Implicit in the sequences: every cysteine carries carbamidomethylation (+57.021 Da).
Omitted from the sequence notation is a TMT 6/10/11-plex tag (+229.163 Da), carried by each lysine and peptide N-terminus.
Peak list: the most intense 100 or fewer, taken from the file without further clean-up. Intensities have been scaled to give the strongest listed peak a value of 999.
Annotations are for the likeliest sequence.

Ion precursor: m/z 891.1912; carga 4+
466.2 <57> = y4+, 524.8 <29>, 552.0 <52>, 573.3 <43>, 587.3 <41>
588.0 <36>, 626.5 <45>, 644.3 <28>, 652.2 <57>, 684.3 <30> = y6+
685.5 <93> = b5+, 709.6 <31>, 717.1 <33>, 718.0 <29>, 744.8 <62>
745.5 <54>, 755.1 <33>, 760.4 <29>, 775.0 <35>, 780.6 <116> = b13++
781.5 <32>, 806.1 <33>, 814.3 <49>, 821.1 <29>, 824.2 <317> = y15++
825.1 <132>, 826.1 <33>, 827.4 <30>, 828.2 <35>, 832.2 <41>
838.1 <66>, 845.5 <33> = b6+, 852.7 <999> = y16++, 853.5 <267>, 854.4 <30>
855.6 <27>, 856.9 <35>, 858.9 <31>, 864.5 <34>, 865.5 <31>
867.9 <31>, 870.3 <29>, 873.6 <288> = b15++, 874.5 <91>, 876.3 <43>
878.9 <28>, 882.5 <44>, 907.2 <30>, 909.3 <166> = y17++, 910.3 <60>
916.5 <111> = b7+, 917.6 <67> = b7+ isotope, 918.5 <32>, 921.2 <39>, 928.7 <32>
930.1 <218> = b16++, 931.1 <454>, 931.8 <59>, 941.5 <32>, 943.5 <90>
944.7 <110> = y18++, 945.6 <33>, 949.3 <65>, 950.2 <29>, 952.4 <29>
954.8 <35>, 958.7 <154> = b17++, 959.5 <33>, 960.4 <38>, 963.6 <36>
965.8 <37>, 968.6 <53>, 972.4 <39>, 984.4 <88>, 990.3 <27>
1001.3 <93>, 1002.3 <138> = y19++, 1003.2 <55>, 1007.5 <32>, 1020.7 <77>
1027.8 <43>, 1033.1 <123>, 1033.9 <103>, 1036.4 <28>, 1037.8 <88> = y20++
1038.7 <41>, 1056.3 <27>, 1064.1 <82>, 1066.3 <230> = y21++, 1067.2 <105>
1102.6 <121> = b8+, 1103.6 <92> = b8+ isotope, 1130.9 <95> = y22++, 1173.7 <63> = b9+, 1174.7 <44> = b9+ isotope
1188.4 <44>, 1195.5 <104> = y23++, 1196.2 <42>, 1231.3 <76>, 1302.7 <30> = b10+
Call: GATLICAWAEEGADALGPDGQLLHSDAFPPPR
Assignment confidence: near certain
Precursor error: -5.7 ppm
Intensity explained: 47%
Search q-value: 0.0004
Measured neutral mass: 3560.736 Da
Stretches of unproven order: G1-I5, P18-D26, A27-F28, P29-R32

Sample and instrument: The sample material stems from Rattus norvegicus. The sample: strain: Han Wistar (RjHan:WI); time: 12 weeks on diet; diet: CDAA and CSAA animals mixed in one TMT plex. For digestion, trypsin was used. Recorded with CID fragmentation (instrument: Orbitrap Fusion Lumos). MS2 resolution: low (0.5 m/z tolerance).